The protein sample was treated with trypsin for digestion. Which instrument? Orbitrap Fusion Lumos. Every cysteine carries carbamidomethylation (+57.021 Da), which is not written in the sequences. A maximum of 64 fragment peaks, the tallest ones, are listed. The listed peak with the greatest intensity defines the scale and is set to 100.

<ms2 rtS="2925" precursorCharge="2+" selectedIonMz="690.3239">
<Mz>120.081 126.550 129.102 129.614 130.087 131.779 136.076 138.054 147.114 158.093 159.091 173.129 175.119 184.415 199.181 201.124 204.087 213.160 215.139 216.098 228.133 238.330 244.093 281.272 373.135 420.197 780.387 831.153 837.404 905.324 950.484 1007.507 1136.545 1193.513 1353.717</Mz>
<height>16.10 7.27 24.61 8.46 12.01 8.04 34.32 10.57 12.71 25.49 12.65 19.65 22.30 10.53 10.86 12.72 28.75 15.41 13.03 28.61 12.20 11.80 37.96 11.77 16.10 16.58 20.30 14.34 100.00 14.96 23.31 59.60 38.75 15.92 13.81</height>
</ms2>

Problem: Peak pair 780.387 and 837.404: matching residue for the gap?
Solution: For a gap of 57.017, the match is glycine (G), with residue mass 57.021.

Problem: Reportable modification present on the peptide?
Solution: Negative.

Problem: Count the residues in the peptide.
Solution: It contains 13 residues.

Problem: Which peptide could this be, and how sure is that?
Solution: NEEGLGFNVMGGR
Reliability: 99%

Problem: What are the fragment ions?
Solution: 837.404 (y8), 1007.507 (y10), 1136.545 (y11), 244.093 (b2), 216.098 (a2), 158.093 (y1-NH3), 950.484 (y9), 175.119 (y1), 780.387 (y7), 420.197 (y4), 120.081 (immonium F), 373.135 (b3), 228.133 (GLG internal)

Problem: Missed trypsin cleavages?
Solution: None.

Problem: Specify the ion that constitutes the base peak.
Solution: The ion observed at m/z 837.404 is y8. It represents the last 8 residues (GFNVMGGR), charge 1+.